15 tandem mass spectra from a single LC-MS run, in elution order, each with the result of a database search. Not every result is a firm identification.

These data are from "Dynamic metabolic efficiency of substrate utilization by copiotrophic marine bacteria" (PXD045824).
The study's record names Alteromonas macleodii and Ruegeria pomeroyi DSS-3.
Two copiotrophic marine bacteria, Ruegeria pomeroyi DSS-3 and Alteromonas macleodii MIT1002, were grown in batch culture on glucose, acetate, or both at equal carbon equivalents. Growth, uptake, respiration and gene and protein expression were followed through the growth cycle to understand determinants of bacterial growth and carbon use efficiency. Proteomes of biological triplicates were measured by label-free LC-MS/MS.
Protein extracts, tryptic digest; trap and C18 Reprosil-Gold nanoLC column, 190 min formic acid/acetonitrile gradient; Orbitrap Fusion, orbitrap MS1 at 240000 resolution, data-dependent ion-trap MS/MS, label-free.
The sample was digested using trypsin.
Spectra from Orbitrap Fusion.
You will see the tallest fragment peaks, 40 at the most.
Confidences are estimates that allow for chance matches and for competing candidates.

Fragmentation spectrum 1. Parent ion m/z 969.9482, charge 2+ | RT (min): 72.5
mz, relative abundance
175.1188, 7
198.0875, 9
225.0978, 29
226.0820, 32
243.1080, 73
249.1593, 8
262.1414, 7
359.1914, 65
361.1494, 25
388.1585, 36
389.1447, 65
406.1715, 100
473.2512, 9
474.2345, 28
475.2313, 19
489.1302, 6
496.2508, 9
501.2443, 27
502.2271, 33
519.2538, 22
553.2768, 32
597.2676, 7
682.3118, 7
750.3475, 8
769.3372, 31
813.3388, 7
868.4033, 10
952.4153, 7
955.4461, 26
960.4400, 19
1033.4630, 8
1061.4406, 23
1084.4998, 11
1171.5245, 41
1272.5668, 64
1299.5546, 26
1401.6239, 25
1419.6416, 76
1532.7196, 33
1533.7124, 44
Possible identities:
#1 QNYIFTSESVSEGHPDK as its M+1 isotope (prob. 99%)
Formula: C84H124N22O31
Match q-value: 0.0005
Labelled peaks: b3 = 406.1715, y13 = 1419.6416, b2 = 243.1080, y3 = 359.1914, b3-NH3 = 389.1447, y12 = 1272.5668, y14 isotope = 1533.7124, y11 = 1171.5245, b3-H2O = 388.1585, b4-NH3 = 502.2271, y14 = 1532.7196, b2-NH3 = 226.0820, y5 = 553.2768, y7 = 769.3372, b2-H2O = 225.0978, b4-H2O = 501.2443, y9 = 955.4461, y13-H2O = 1401.6239, b4 = 519.2538, precursor-H2O++ = 960.4400, y10 = 1084.4998, y8 = 868.4033, y4 = 496.2508, b6-NH3 = 750.3475, y2 = 262.1414, y6 = 682.3118

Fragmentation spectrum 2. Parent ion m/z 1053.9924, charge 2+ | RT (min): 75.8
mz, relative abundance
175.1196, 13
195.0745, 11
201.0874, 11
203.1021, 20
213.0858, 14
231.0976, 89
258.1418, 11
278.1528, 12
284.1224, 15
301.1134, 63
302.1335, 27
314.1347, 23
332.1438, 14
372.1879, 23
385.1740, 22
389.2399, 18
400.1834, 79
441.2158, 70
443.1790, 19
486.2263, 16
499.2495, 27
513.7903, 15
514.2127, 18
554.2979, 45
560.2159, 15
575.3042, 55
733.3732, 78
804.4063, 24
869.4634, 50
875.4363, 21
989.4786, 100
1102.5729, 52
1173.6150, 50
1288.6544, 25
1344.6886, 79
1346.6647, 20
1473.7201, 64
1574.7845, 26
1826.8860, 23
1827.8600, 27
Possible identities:
#1 TETEATEGNAINAASAADLEK as its M+1 isotope (prob. 99%)
Formula: C85H140N24O38
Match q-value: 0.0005
Labelled peaks: y10 = 989.4786, b2 = 231.0976, y14 = 1344.6886, y7 = 733.3732, y15 = 1473.7201, internal EGN = 301.1134, y5 = 575.3042, y11 = 1102.5729, y12 = 1173.6150, internal TEA = 302.1335, y16 = 1574.7845, y8 = 804.4063, b3-H2O = 314.1347, y9 = 875.4363, a2 = 203.1021, b4-H2O = 443.1790, b5-H2O = 514.2127, y3 = 389.2399, internal TEA-H2O = 284.1224, b3 = 332.1438, b2-H2O = 213.0858, y2-H2O = 258.1418, internal EA = 201.0874

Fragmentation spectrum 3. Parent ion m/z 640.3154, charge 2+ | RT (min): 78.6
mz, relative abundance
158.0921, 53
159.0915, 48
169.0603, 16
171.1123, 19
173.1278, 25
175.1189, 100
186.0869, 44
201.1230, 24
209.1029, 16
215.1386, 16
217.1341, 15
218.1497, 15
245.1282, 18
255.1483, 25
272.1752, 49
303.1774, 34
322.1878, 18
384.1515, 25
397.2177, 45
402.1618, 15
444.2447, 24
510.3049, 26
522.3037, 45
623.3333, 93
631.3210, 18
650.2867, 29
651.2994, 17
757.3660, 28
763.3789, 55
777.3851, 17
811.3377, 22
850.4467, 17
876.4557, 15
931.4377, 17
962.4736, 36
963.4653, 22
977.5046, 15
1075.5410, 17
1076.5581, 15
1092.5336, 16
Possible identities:
#1 NADTILTMDAGR as its M+2 isotope (prob. 99%)
Formula: C51H88N16O20S
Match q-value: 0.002
Labelled peaks: y1 = 175.1189, y7 = 763.3789, a2 = 158.0921, b2 = 186.0869, y3 = 303.1774, y6 = 650.2867, b4-H2O = 384.1515, y10 = 1092.5336, b2-NH3 = 169.0603, b4 = 402.1618, y8 = 876.4557, y9 = 977.5046

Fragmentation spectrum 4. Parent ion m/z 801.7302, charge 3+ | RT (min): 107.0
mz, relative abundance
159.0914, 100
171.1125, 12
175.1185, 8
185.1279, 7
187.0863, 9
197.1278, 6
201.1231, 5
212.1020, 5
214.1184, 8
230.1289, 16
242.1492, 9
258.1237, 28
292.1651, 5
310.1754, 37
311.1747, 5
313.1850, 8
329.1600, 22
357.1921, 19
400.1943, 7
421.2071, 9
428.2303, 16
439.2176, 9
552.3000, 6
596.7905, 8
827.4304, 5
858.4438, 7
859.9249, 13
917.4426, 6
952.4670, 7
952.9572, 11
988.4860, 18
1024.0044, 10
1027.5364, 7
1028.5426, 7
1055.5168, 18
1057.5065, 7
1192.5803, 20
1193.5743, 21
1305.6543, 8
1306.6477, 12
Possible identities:
#1 VAWAAADN[Deamidated]GLQIHGGNGFALEYK (prob. 95%)
Formula: C109H159N29O33
Labelled peaks: Imm-W = 159.0914, y2 = 310.1754, internal AW = 258.1237, internal AWA = 329.1600, y11 isotope = 1193.5743, y11 = 1192.5803, b3 = 357.1921, y19++ = 988.4860, y10 = 1055.5168, internal AW-CO = 230.1289, b4 = 428.2303, y16++ = 859.9249, b2 = 171.1125, y18++ = 952.9572, y20++ = 1024.0044, y3 = 439.2176, internal LQ = 242.1492, y3-H2O = 421.2071, y11++ = 596.7905, internal AAA = 214.1184, y12 = 1305.6543, internal AL = 185.1279, b10-H2O = 952.4670, y17++ = 917.4426, y4 = 552.3000, y2-H2O = 292.1651, y7 = 827.4304

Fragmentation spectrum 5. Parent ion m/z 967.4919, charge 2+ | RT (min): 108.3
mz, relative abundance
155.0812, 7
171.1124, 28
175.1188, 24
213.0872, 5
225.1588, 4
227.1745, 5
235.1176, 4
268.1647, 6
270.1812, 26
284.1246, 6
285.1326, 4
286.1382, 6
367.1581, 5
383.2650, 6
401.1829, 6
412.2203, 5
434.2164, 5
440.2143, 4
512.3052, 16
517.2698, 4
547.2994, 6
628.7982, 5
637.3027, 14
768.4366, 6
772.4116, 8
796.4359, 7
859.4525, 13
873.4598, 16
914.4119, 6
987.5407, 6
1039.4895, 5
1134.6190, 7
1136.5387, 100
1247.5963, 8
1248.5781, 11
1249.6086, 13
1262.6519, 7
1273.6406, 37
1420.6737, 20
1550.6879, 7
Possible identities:
#1 AVVLEFHPEAYEIAGMR as its M+2 isotope (prob. 99%)
Formula: C88H134N22O25S
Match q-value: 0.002
Labelled peaks: y10 = 1136.5387, b2 = 171.1124, b3 = 270.1812, y1 = 175.1188, y12 = 1420.6737, b5 = 512.3052, y11++ = 637.3027, b7 = 796.4359, a7 = 768.4366, y5 = 547.2994, b4 = 383.2650, y9 = 1039.4895, y4 = 434.2164, internal FH = 285.1326, internal HP = 235.1176

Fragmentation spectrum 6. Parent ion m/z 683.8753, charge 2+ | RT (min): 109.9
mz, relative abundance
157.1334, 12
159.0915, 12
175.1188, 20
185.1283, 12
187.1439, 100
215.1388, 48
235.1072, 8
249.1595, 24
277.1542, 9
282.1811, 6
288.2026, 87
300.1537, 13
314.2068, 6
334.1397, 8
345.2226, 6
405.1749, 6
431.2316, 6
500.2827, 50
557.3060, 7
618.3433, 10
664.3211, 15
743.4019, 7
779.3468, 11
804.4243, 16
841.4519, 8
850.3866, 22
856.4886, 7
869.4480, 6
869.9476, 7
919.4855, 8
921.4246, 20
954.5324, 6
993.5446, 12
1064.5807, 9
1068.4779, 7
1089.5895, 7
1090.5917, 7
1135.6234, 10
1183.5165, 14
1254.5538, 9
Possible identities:
#1 LYTAIWTELQK as its M+1 isotope (prob. 60%)
Labelled peaks: a2 = 249.1595, y6 = 804.4243, Imm-W = 159.0915, y5 = 618.3433, b2 = 277.1542, y9 isotope = 1090.5917, y9 = 1089.5895, b4-H2O = 431.2316

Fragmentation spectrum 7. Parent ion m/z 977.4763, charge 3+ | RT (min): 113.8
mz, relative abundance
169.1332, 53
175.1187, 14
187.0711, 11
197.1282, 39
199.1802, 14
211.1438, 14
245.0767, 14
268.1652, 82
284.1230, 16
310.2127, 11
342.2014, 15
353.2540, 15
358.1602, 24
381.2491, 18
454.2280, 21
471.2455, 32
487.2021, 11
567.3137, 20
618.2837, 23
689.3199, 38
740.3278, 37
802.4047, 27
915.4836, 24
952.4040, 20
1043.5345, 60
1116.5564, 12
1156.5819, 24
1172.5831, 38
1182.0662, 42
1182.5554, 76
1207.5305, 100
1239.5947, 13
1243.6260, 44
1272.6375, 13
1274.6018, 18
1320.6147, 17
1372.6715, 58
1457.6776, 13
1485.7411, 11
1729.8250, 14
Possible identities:
#1 GEPVALPLVQSSMYHLPGTPDGSNSYGR as its M+1 isotope (prob. 70%)
#2 GEPVALPLVQ[Deamidated]SSMYHLPGTPDGSNSYGR (prob. 20%)
The extra dalton could be deamidation or an isotope peak.
Labelled peaks (best match): y12 = 1207.5305, internal PVA = 268.1652, y22++ = 1182.0662, y7 = 740.3278, b5 = 454.2280, y9 = 952.4040, b6 = 567.3137, internal PVAL = 381.2491, y13 = 1320.6147, b3 = 284.1230, y1 = 175.1187, y14 = 1457.6776, internal PLV = 310.2127, b2 = 187.0711

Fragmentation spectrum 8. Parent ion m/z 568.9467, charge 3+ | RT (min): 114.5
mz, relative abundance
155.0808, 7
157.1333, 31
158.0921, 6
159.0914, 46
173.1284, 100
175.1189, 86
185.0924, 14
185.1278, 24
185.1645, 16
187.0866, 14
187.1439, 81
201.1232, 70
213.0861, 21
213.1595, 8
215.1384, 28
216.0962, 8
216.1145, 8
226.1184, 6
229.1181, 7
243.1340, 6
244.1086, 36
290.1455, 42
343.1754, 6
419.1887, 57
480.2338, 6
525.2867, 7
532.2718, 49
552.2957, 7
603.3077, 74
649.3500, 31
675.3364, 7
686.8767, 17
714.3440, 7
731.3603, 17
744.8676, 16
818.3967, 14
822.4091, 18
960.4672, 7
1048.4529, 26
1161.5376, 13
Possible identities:
#1 SLVGWLDDSQAIEDR as its M+1 isotope (prob. 99%)
Formula: C73H114N20O27
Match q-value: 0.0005
Labelled peaks: a2 = 173.1284, y1 = 175.1189, y5 = 603.3077, b2 = 201.1232, y3 = 419.1887, y4 = 532.2718, Imm-W = 159.0914, y2 = 290.1455, internal GW = 244.1086, internal AI-CO = 157.1333, internal IE-CO = 215.1384, y9 = 1048.4529, internal AI = 185.1278, y6 = 731.3603, internal LV-CO = 185.1645, y7 = 818.3967, y10 = 1161.5376, internal SQ = 216.0962, internal GW-CO = 216.1145, internal LV = 213.1595, y6-NH3 = 714.3440, internal LD = 229.1181, b5-H2O = 525.2867, y1-NH3 = 158.0921, internal VGW = 343.1754, internal IE = 243.1340

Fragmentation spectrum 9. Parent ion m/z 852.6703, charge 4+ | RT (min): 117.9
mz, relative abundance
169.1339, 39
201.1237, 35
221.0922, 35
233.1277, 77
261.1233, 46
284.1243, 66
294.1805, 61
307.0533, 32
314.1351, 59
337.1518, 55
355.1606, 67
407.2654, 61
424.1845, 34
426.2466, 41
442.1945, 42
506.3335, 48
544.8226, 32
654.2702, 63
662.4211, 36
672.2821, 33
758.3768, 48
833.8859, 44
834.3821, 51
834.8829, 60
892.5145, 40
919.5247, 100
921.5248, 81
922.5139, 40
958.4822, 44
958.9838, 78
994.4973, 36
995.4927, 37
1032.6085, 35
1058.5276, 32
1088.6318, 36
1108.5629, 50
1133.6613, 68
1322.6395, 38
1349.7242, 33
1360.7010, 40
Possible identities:
#1 SSPYPTDIALM[Oxidation]VEAPIFHVNGDDPEAVVHAAK as its M+1 isotope (prob. 55%)
#2 SSPYPTDIALM[Oxidation]VEAPIFHVN[Deamidated]GDDPEAVVHAAK (prob. 5%)
The extra dalton could be deamidation or an isotope peak.
Labelled peaks (best match): y9 = 921.5248, y18++ isotope = 958.9838, y18++ = 958.4822, y4 = 426.2466, y13 = 1322.6395, y2-NH3 = 201.1237, y20++ = 1058.5276

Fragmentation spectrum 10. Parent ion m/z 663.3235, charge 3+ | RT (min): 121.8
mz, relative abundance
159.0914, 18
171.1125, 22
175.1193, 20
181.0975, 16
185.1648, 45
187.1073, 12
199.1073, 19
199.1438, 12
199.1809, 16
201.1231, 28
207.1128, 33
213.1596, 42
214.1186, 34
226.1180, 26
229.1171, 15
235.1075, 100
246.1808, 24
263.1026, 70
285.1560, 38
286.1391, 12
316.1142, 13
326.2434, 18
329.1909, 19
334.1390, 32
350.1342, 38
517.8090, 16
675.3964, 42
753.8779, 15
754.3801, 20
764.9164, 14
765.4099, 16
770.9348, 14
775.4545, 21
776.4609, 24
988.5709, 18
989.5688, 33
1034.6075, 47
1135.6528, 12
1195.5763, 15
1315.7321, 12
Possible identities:
#1 DFAFPTISEFHLANSYK as its M+1 isotope (prob. 50%)
Labelled peaks: a2 = 235.1075, b2 = 263.1026, b3 = 334.1390, y13++ isotope = 754.3801, y3++ = 199.1073, y10 = 1195.5763, y13++ = 753.8779

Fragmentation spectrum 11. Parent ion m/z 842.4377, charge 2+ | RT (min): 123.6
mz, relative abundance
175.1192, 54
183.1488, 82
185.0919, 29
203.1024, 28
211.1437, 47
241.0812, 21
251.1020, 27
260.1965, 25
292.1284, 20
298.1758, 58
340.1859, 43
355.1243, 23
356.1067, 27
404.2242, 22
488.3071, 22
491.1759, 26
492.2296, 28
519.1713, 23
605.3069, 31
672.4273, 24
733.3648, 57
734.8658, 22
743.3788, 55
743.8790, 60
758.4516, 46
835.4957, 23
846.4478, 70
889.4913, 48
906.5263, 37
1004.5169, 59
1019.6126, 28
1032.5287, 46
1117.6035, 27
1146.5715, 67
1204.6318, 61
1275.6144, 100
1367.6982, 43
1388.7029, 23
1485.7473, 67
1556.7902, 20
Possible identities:
#1 TTIYSLDMGALLAGTR as its M+1 isotope (prob. 90%)
Formula: C73H123N19O24S
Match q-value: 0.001
Labelled peaks: y12 = 1204.6318, y10 = 1004.5169, b3-H2O = 298.1758, y1 = 175.1192, y9 = 889.4913, y8 = 758.4516, y13 = 1367.6982, b2-H2O = 185.0919, b2 = 203.1024, y11 = 1117.6035, y4 = 404.2242

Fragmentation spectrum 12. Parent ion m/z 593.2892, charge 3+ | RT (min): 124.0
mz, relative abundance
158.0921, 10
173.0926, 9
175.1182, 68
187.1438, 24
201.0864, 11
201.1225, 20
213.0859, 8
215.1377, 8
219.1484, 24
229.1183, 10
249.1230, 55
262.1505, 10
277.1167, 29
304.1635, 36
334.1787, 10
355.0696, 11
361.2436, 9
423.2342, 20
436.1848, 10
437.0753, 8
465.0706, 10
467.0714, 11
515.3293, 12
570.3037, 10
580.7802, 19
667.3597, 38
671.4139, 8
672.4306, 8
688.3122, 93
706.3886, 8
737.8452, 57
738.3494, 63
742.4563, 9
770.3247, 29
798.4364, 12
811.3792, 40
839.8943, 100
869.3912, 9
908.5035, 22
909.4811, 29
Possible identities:
#1 VGFVSELDQNPFTFR + a sodium ion in place of a proton (+21.982 Da) (site open) (prob. 90%)
Labelled peaks: y14++ = 839.8943, y11++ = 688.3122, y1 = 175.1182, y12++ isotope = 738.3494, y12++ = 737.8452, internal FT = 249.1230, y13++ = 811.3792, y5 = 667.3597, b3 = 304.1635, y3 = 423.2342, y1-NH3 = 158.0921, y4 = 570.3037, y5++ = 334.1787, b8 = 869.3912

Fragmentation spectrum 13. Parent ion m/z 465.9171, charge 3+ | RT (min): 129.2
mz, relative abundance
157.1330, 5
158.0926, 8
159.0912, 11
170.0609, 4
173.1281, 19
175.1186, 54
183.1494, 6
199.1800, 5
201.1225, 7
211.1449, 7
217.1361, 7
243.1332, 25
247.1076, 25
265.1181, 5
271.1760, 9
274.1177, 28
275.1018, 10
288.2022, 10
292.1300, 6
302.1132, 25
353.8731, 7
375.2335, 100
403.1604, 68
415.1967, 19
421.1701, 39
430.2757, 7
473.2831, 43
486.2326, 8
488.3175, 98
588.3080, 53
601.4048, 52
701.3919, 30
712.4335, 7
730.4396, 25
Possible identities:
#1 EYQMLELLSLR as its M+1 isotope (prob. 99%)
Formula: C62H103N15O19S
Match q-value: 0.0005
Labelled peaks: y3 = 375.2335, y4 = 488.3175, b3-H2O = 403.1604, y1 = 175.1186, y5 = 601.4048, b3 = 421.1701, internal LE = 243.1332, y6 = 730.4396, internal LS-CO = 173.1281, b2-H2O = 275.1018, y2 = 288.2022, y2-NH3 = 271.1760, y1-NH3 = 158.0926, y6-H2O = 712.4335, internal LS = 201.1225, internal YQ = 292.1300, a2 = 265.1181

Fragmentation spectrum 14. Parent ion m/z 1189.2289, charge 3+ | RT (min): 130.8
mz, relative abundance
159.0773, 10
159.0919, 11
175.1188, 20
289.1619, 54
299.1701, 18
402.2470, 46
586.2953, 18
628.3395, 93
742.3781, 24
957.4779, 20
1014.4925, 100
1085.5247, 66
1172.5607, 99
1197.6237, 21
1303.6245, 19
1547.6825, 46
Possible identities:
#1 WTLNALVSAEEM[Oxidation]GITSANIDEMSAGTNNPEINR as its M+1 isotope (prob. 85%)
Formula: C148H238N42O56S2
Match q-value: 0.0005
Labelled peaks: y9 = 1014.4925, y11 = 1172.5607, y5 = 628.3395, y10 = 1085.5247, y2 = 289.1619, y3 = 402.2470, y14 = 1547.6825, y6 = 742.3781, y8 = 957.4779, y1 = 175.1188, y12 = 1303.6245, internal LNA = 299.1701, b5 = 586.2953, Imm-W = 159.0919, internal SA = 159.0773

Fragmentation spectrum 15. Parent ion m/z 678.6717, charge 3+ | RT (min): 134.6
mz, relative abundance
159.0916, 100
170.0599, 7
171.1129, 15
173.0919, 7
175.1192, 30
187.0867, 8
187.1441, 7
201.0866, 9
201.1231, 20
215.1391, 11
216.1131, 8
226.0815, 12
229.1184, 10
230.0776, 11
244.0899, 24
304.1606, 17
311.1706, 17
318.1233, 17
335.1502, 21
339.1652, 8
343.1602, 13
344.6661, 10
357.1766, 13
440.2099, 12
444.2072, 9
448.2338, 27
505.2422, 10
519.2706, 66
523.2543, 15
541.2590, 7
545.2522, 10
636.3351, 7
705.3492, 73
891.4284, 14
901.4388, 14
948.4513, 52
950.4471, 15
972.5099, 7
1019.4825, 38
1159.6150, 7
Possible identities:
#1 ENITTLNDLAGWWALC[Carbamidomethyl]R as its M+1 isotope (prob. 99%)
Formula: C90H137N25O27S
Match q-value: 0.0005
Labelled peaks: Imm-W = 159.0916, y5 = 705.3492, y4 = 519.2706, y7 = 948.4513, y8 = 1019.4825, y1 = 175.1192, y3 = 448.2338, b2 = 244.0899, y2 = 335.1502, internal DL-CO = 201.1231, y2-NH3 = 318.1233, y6 = 891.4284, b3 = 357.1766, internal LND = 343.1602, b2-H2O = 226.0815, b4-H2O = 440.2099, internal ND = 230.0776, internal IT = 215.1391, y5-NH3++ = 344.6661, internal DL = 229.1184, internal TLND = 444.2072, b3-H2O = 339.1652, internal IT-CO = 187.1441, b5-H2O = 541.2590